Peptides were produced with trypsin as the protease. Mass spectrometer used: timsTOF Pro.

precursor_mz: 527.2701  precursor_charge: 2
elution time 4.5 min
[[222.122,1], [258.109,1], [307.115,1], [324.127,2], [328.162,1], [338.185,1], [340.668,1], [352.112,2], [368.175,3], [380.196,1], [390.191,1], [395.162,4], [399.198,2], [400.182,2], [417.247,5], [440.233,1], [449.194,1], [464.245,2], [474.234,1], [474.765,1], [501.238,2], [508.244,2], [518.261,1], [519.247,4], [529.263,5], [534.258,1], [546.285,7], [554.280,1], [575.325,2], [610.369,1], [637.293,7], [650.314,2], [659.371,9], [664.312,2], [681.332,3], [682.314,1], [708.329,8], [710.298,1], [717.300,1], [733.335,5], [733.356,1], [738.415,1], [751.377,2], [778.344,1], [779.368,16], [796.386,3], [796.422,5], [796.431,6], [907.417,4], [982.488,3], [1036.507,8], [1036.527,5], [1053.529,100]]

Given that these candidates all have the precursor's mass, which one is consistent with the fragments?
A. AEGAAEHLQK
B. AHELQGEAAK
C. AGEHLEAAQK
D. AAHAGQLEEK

AGEHLEAAQK, listed as C. The b and y ion matches total 7 for A, 2 for B, 13 for C and 2 for D.

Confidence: 99%
Annotated peaks: b3 at 258.109, b8²⁺ at 390.191, b4 at 395.162, int(EAAQ) at 400.182, y4 at 417.247, b5 at 508.244, prec-H2O²⁺ at 518.261, y5-NH3 at 529.263, y5 at 546.285, b6 at 637.293, y6 at 659.371, b7 at 708.329, a8 at 751.377, b8 at 779.368, y7 at 796.431, b9 at 907.417, y9 at 982.488, prec at 1053.529